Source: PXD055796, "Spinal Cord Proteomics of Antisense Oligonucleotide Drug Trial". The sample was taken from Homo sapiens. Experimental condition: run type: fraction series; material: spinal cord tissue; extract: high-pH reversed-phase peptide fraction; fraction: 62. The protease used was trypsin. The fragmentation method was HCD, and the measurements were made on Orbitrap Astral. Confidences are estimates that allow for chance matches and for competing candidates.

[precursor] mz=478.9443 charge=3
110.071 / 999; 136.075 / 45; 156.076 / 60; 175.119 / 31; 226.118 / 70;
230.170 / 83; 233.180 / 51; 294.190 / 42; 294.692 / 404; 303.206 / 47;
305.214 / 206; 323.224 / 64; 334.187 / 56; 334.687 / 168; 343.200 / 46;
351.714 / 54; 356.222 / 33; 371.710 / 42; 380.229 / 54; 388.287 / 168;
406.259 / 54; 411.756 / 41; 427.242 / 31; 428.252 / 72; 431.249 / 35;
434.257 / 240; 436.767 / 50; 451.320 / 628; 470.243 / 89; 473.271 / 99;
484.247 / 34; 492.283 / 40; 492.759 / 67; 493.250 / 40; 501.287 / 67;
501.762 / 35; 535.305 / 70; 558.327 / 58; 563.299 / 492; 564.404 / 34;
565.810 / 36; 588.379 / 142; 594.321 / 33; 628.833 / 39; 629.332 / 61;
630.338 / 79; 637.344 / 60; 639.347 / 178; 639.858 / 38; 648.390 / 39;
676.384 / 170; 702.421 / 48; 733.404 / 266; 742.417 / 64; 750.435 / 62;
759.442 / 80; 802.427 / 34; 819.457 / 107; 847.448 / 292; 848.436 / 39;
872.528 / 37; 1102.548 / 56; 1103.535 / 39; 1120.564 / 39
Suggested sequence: (tmtpro)-EELGNHK(tmtpro) (99%)
Modifications: a TMTpro tag on the N-terminus and a TMTpro tag on K7; Calculated mass: 1433.8124 Da; Precursor error: -0.9 ppm; Explained intensity: 71%; Bond coverage: 6 of 6; Organism: Homo sapiens
Interpreted peaks:
m/z 110.07: Imm-H
m/z 294.69: y2 2+
m/z 305.21: tag ion
m/z 343.20: y3-NH3 2+
m/z 351.71: y3 2+
m/z 371.71: y4-NH3 2+
m/z 380.23: y4 2+
m/z 406.26: a1
m/z 428.25: y5-NH3 2+
m/z 434.26: b1
m/z 436.77: y5 2+
m/z 451.32: y1
m/z 473.27: precursor-NH3 3+
m/z 484.25: b6-NH3 2+
m/z 492.28: y6-H2O 2+
m/z 492.76: b6 2+
m/z 501.29: y6 2+
m/z 535.31: a2
m/z 563.30: b2
m/z 588.38: y2
m/z 648.39: a3
m/z 676.38: b3
m/z 702.42: y3
m/z 733.40: b4
m/z 742.42: y4-NH3
m/z 759.44: y4
m/z 819.46: a5
m/z 847.45: b5
m/z 872.53: y5